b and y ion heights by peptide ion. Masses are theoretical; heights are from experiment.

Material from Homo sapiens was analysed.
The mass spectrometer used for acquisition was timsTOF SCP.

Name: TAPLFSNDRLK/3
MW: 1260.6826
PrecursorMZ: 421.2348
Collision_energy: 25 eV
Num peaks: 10
416.298 568 y3+
440.238 820 y7++
531.325 263 y4+
545.306 999 y9++
617.329 273 b6+
645.368 589 y5+
732.400 905 y6+
846.399 715 b8+
879.468 242 y7+
992.552 978 y8+

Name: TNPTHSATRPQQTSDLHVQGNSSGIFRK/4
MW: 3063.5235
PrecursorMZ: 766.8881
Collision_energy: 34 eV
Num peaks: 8
551.257 547 b5+
620.388 999 y5+
638.289 400 b6+
707.420 704 y6+
721.897 704 y13++
811.880 452 b15++
1093.575 547 y10+
1192.643 678 y11+

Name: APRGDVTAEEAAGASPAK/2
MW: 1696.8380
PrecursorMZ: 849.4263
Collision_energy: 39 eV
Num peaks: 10
315.203 784 y3+
325.198 625 b3+
402.235 775 y4+
497.247 999 b5+
530.293 943 y6+
601.330 859 y7+
672.367 719 y8+
697.363 700 b7+
1026.485 756 b10+
1201.606 514 y13+